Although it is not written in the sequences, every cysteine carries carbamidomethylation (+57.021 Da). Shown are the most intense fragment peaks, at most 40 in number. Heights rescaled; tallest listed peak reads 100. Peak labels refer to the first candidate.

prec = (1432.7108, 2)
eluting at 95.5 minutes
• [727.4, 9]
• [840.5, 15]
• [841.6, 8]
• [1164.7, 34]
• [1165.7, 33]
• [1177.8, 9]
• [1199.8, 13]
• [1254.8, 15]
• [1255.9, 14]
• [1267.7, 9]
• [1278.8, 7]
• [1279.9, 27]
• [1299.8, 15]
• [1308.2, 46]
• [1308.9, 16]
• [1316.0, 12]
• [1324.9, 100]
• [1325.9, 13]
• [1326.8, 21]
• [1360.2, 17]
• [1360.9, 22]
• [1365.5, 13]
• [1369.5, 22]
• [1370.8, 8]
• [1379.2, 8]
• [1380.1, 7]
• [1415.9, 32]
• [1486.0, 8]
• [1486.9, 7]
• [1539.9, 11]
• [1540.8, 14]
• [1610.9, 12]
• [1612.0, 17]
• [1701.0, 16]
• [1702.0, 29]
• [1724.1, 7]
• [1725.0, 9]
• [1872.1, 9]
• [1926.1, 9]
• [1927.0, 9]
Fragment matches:
| m/z | ion |
|---|---|
| 727.4 | y6 |
| 840.5 | y7 |
| 841.6 | y7 M+1 |
| 1164.7 | y10 |
| 1254.8 | b12 |
| 1255.9 | b12 M+1 |
| 1278.8 | y11 |
| 1308.9 | b13-NH3 |
| 1325.9 | b13 |
| 1486.0 | b14 |
| 1486.9 | b14 M+1 |
| 1539.9 | y13 |
| 1610.9 | y14 |
| 1701.0 | b16 |
| 1724.1 | y15 |
| 1926.1 | b18 |
| 1927.0 | b18 M+1 |
ID: HLGGFPISGQFLACTNPQVIEQHDAK
Match confidence: highly likely
Formula: C127H194N36O38S
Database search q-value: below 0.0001
Precursor neutral mass: 2863.407 Da
Order not fixed by the main ion series: H1-F11, P17-Q18, E21-K26

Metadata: Sample origin: Staphylococcus aureus subsp. aureus str. Newman. Conditions of this sample: strain: Newman; material: cells; medium: chemically defined medium without methionine; treatment: methionine addition after methionine deprivation; dose: 10 mM methionine; time: 240 min after methionine addition; method: Orbitrap Elite, label-free. Enzyme used for proteolysis: trypsin. Acquired with CID fragmentation. MS2 resolution: low (0.5 m/z tolerance).